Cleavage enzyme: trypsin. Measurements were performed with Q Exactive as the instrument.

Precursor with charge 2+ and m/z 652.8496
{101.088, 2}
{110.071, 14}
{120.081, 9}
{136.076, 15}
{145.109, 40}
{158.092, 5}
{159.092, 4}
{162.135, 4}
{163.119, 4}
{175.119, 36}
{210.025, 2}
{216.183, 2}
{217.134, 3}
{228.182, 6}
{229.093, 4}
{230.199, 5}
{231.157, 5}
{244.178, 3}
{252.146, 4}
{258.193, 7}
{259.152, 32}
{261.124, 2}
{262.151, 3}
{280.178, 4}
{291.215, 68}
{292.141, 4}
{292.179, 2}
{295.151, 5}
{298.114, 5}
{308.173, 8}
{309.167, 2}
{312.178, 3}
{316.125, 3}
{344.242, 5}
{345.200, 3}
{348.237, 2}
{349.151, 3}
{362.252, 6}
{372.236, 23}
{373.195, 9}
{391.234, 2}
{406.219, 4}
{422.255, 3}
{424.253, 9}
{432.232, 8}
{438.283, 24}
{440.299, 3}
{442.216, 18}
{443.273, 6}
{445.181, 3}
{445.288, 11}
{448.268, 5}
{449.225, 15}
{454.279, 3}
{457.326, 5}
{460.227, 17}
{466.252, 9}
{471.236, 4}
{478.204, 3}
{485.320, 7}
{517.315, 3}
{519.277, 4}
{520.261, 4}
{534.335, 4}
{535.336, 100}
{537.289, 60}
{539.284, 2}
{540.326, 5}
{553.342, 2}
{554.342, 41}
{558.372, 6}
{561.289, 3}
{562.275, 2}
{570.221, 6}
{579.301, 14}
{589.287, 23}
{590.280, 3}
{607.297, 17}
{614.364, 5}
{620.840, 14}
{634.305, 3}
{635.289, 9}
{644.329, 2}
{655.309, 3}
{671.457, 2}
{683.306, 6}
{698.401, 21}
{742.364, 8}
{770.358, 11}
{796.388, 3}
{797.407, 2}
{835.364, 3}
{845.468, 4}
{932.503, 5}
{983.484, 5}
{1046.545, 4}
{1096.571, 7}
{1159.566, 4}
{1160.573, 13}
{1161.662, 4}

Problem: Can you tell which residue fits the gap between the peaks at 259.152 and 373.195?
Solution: The observed gap, 114.043, agrees with the residue mass of asparagine (N), 114.043.

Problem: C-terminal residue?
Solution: Lysine, i.e. K.

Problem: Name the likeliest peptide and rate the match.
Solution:
- [iTRAQ4plex]-NNSFYPFK[iTRAQ4plex] - very high

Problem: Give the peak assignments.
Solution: 120.081: imm(F), 136.076: imm(Y), 145.109: cleaved tag, 231.157: a1, 259.152: b1, 261.124: internal YP, 291.215: y1, 345.200: a2, 349.151: internal NSF, 373.195: b2, 432.232: a3, 438.283: y2, 442.216: b3-H2O, 460.227: b3, 535.336: y3, 579.301: a4, 589.287: b4-H2O, 607.297: b4, 644.329: precursor-NH3^2, 698.401: y4, 742.364: a5, 770.358: b5, 845.468: y5, 932.503: y6, 1046.545: y7

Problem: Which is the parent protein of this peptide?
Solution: Transmembrane protein 249 (Tmem249, A0AAQ4VMS7), residues 37 to 44.